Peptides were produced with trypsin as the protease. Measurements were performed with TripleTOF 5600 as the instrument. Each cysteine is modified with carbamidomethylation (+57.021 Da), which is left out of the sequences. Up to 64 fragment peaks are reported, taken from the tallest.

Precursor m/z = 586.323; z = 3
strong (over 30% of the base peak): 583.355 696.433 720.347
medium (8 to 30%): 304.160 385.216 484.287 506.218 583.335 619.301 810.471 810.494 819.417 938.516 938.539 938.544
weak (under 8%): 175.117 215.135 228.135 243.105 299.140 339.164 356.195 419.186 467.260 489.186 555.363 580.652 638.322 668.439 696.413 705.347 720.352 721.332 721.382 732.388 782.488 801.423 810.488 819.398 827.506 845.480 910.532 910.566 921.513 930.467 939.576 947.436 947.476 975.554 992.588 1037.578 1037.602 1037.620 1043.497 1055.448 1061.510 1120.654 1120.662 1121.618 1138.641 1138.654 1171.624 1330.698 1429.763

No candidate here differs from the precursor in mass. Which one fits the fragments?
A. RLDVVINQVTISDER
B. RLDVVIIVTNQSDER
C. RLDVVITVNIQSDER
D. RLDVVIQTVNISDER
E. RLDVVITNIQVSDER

A
Matched b and y fragment ions: 17 for A, 9 for B, 9 for C, 11 for D and 9 for E.

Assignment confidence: 99%
Identified fragments: 175.117 y1, 228.135 int. IN, 304.160 y2, 385.216 b3, 419.186 y3, 467.260 b4-NH3, 484.287 b4, 489.186 y4-NH3, 506.218 y4, 555.363 a5, 580.652 prec-NH3+++, 583.355 b5, 619.301 y5, 668.439 a6, 696.433 b6, 720.352 y6, 782.488 a7, 810.488 b7, 819.417 y7, 921.513 b8-NH3, 938.544 b8, 947.476 y8, 1037.602 b9, 1043.497 y9-H2O, 1061.510 y9, 1120.654 b10-H2O, 1121.618 b10-NH3, 1138.654 b10